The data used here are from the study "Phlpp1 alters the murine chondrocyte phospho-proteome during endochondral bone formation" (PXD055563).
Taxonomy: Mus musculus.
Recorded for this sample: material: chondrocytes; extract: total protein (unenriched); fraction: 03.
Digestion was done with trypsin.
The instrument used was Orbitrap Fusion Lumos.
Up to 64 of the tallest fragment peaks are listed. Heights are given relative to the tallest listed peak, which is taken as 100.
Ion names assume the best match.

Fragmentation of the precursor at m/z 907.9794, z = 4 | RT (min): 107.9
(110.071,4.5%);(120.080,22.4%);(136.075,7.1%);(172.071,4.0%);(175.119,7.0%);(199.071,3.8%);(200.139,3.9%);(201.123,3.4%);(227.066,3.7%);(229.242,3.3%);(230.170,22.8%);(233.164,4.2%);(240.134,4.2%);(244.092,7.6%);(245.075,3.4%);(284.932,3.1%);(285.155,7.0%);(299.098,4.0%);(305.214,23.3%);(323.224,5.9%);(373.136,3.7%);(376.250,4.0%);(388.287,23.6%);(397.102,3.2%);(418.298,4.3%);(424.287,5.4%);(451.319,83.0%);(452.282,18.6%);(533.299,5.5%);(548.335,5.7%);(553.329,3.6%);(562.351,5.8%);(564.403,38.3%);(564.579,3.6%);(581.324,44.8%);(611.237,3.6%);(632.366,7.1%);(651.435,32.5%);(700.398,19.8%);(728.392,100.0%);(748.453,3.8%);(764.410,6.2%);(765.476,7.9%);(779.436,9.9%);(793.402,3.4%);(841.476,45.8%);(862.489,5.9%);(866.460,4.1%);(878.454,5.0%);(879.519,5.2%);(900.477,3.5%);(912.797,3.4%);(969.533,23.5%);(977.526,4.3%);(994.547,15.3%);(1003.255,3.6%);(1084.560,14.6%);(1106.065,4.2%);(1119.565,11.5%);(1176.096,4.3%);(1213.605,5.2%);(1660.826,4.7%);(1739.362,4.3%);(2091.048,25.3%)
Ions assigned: y1 +K(+304.21) 451.319, y2 +L 564.403, y3 +S 651.435, y4 +N 765.476, y5 +N 879.519, y6 +D 994.547, b1 +(+304.21)-F 452.282, b2 +E 581.324, b3 +F 728.392, b4 +I 841.476, b5 +Q 969.533, b6 +D 1084.560, b7 +E 1213.605, b13 2091.048, b14++ +F 1119.565, b15++ +L 1176.096, y4-NH3 748.453, y5-NH3 862.489, y6-NH3 977.526, a1 424.287, a2 553.329, a3 700.398, internal-GN 172.071, internal-SL 201.123, internal-DE-H2O 227.066, internal-QD 244.092, internal-DE 245.075, internal-LGN 285.155, internal-QDE 373.136, internal-DK(+304.21) 548.335, internal-K(+304.21)E 562.351, imm. F 120.080, whole tag 305.214
Possible identities:
  (+304.21)-FEFIQDESGGDK(+304.21)EFLGNLDNNSLK(+304.21) (prob. 0.99)
PTMs: a TMTpro tag on the N-terminus, a TMTpro tag on K12 and a TMTpro tag on K24; Precursor error: +0.2 ppm; Matched intensity: 77%; Backbone bonds with an ion: 16 of 23; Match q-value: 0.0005; Taxon: Mus musculus; Neutral mass: 3627.888 Da